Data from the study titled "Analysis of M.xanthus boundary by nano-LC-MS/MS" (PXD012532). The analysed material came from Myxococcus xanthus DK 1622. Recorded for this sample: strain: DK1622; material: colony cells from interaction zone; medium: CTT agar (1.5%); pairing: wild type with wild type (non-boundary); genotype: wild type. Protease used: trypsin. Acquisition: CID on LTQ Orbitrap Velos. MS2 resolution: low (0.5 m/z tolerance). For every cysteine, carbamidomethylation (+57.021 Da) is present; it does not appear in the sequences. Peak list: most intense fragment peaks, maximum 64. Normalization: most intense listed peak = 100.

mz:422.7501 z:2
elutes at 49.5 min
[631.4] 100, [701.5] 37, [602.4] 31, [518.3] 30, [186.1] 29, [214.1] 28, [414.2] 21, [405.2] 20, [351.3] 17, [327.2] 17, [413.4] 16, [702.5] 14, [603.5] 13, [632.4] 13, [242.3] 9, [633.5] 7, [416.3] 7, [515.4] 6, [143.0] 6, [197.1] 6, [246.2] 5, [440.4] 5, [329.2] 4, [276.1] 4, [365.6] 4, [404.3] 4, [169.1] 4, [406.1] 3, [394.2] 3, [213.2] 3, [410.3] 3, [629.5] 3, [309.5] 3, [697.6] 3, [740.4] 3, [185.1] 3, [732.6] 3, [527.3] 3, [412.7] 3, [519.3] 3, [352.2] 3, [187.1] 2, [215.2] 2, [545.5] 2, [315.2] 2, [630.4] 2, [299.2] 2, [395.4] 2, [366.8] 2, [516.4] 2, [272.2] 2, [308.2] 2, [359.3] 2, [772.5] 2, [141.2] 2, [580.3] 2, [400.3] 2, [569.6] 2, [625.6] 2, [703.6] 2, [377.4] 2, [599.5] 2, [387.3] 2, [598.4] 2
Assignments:
276.1  y2
405.2  y3
518.3  y4
631.4  y5
214.1  b2
327.2  b3
440.4  b4
197.1  b2-NH3
186.1  a2
299.2  a3
406.1  y3 13C
519.3  y4 13C
632.4  y5 13C
Proposed peptide: NVLLETR (prob. 0.98)
Modifications: none; Calculated mass: 843.4814 Da; Bond coverage: 4 of 6; Organism: Myxococcus xanthus; Precursor neutral mass: 843.486 Da; Stretches of unproven order: N1-V2, T6-R7